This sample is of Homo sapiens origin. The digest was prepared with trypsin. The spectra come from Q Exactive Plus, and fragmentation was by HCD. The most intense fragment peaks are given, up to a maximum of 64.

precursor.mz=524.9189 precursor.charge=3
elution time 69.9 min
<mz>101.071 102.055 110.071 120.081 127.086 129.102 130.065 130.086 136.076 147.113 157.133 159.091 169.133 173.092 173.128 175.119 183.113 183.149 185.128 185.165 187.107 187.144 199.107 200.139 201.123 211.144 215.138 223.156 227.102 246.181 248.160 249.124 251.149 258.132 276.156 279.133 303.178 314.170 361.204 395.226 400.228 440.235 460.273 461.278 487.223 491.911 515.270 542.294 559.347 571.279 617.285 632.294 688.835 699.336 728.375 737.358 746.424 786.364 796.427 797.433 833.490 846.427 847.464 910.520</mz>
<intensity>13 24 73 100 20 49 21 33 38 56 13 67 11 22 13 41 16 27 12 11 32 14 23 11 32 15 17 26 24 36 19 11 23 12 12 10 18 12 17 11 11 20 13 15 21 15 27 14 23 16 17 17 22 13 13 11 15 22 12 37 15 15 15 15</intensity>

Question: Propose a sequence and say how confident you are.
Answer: IPEFNWSQMHQR, probability 99%

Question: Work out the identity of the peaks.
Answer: imm(Q) = 101.071, imm(E) = 102.055, imm(H) = 110.071, imm(F) = 120.081, imm(W) = 159.091, y1 = 175.119, a2 = 183.149, b2 = 211.144, y2 = 303.178, y3 = 440.235, y11+++ = 487.223, y4 = 571.279, y9++ = 617.285, y5 = 699.336, y6 = 786.364